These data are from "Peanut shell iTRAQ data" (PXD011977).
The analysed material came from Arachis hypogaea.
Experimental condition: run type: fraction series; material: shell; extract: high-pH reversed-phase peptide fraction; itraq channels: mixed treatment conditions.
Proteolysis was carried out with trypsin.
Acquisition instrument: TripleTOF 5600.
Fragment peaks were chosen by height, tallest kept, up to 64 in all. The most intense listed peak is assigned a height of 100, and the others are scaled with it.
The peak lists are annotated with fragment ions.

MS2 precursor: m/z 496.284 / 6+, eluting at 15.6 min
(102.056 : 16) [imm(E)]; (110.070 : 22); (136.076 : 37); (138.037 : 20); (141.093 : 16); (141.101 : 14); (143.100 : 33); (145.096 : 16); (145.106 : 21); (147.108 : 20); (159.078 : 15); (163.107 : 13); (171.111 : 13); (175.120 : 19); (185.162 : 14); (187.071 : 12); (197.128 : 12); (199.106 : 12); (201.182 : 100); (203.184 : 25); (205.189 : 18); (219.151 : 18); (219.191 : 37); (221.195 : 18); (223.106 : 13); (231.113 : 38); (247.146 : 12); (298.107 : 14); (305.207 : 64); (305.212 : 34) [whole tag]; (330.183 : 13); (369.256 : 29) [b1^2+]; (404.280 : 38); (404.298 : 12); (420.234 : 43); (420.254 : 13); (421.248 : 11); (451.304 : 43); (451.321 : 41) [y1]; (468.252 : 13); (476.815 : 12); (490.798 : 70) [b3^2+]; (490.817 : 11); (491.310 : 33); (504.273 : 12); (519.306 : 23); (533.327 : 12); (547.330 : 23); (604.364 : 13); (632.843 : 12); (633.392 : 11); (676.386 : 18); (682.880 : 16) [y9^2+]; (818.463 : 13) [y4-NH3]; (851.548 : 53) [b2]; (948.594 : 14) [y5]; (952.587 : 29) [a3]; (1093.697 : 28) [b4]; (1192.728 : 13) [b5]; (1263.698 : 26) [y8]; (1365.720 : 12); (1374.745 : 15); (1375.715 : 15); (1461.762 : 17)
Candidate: [iTRAQ8plex]-K[iTRAQ8plex]NEIVFTAPTGEEINNRK[iTRAQ8plex]
Assignment confidence: confident
Lower-ranked matches: none found
Calculated mass: 2971.6859 Da
Matched intensity: 26%
Bond coverage: 9 of 17
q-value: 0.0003
Organism: Arachis hypogaea
Precursor neutral mass: 2971.660 Da
Order not shown by the fragments: F6-P9, G11-E13, I14-R17